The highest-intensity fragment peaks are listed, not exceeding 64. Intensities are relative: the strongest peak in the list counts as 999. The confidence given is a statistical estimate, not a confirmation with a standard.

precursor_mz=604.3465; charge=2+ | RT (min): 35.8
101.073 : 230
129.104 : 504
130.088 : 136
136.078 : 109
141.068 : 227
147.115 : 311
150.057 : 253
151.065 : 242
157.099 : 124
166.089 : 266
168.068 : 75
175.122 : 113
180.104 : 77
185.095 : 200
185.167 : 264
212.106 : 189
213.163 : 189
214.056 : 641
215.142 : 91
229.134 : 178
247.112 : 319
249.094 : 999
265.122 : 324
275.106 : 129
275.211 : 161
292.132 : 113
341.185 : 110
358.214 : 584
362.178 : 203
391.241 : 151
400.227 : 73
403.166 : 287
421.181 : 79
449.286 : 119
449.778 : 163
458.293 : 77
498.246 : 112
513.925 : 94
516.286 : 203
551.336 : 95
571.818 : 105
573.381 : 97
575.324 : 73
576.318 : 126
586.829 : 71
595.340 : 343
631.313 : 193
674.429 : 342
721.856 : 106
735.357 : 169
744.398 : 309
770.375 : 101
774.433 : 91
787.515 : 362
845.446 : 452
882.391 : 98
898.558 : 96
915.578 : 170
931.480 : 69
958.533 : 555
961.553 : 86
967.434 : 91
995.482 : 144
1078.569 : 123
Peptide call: EYQLTNAIKK
Estimated confidence: 99%
Modified residues: none | Calculated mass: 1206.6608 Da | Error: +14.6 ppm | Matched intensity: 30% | Bond coverage: 6 of 9 | Protein match: D-alanine--D-alanyl carrier protein ligase (dltA, A0AAW9K4U0) | Protein positions: 458-467 | Measured neutral mass: 1206.678 Da | Order not fixed by the main ion series: E1-Y2, N6-I8
Assigned peaks: 101.07 -> immonium Q | 129.10 -> y1-H2O | 130.09 -> y1-NH3 | 136.08 -> immonium Y | 147.12 -> y1 | 265.12 -> a2 | 275.11 -> b2-H2O | 275.21 -> y2 | 400.23 -> LTNA internal | 403.17 -> b3-H2O | 421.18 -> b3 | 449.29 -> y8-H2O^2+ | 449.78 -> y8-NH3^2+ | 458.29 -> y8^2+ | 573.38 -> y5 | 595.34 -> prec-H2O^2+ | 674.43 -> y6 | 787.52 -> y7 | 915.58 -> y8

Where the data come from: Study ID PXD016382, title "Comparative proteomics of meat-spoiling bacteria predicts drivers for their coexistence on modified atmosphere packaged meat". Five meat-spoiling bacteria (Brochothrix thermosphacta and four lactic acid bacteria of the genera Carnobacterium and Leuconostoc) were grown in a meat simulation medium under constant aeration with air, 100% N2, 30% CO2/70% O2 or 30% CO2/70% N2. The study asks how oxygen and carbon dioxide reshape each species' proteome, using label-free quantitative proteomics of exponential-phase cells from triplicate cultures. Conditions of this sample: material: bacterial cells; medium: meat simulation medium; time: exponential growth phase. Protein cleavage by trypsin. The spectra come from Q Exactive HF-X, and fragmentation was by HCD.